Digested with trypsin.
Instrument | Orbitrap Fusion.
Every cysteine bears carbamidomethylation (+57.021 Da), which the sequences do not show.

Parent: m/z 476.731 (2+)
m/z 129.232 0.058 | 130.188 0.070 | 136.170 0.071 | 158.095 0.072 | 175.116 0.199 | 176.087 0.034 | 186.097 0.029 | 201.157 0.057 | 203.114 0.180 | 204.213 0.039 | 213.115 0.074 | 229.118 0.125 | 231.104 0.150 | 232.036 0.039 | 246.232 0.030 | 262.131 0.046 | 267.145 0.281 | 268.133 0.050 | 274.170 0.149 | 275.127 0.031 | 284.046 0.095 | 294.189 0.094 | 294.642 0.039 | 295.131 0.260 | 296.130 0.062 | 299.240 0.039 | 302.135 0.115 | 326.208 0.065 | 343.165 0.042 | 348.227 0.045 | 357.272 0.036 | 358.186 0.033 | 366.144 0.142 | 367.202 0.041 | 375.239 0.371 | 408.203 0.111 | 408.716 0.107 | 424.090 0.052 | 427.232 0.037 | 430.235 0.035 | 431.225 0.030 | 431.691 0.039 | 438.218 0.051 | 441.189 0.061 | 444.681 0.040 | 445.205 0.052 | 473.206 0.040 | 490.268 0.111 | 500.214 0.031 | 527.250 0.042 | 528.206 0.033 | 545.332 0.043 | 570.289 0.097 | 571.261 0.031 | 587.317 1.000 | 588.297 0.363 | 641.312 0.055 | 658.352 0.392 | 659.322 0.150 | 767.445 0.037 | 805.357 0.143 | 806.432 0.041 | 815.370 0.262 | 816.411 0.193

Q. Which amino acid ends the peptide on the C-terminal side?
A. Residue: arginine (R).

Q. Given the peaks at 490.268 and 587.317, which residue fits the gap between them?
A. The step is 97.049; proline (P) has residue mass 97.053 and matches it.

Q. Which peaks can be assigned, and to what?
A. {"175.116": "y1 +R", "375.239": "y3 +IS", "490.268": "y4 +D", "587.317": "y5 +P", "658.352": "y6 +A", "366.144": "b3 +M[+15.9949]FA", "158.095": "y1-NH3", "570.289": "y5-NH3", "641.312": "y6-NH3", "445.205": "b4-H2O"}

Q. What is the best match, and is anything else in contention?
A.
1. M[+15.9949]FAPDISR (0.99)

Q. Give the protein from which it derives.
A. Uncharacterized protein (Tery_4957, Q10V53), residues 193 to 200.

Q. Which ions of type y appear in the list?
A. y1, y3, y4, y5 and y6.

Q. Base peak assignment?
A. The ion y5 gives the peak at m/z 587.317; it corresponds to the last 5 residues (PDISR), charge 1+.

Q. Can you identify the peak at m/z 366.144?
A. The ion b3 gives the peak at m/z 366.144; it corresponds to the first 3 residues (MFA), charge 1+.